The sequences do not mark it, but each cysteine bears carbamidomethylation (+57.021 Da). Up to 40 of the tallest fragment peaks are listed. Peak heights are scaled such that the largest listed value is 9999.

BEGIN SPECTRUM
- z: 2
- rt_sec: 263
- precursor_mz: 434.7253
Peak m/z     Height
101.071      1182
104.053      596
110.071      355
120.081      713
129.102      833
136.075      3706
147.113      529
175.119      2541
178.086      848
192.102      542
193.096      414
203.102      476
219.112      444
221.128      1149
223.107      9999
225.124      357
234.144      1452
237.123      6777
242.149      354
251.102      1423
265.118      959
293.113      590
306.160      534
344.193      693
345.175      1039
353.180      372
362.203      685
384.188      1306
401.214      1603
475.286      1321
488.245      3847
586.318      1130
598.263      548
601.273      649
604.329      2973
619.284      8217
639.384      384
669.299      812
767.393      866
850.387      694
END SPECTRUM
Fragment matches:
imm(Q): 101.07
y1-H2O: 129.10
imm(Y): 136.08
y1: 147.11
y2: 234.14
a2: 237.12
b2: 265.12
y3-H2O: 344.19
y3-NH3: 345.18
y3: 362.20
y4: 475.29
y5-H2O: 586.32
y5: 604.33
y6: 767.39
Call: TYELQSK
Assignment confidence: 0.99
Modified residues: none | Calculated monoisotopic mass: 867.4338 Da | Precursor mass error: +2.6 ppm | Share of listed intensity explained: 38% | Bonds covered: 6 of 6

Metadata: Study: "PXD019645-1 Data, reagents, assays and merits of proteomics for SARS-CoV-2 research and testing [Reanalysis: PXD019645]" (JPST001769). The data also served to build spectral libraries for DIA and PRM assays of SARS-CoV-2 proteins. Cell line proteomes, likely fractionated for deep coverage and in part stable isotope labelled; LC-MS/MS on Orbitrap Fusion Lumos; reprocessed with MaxQuant. The digest was prepared with trypsin. MS instrument: Orbitrap Fusion Lumos.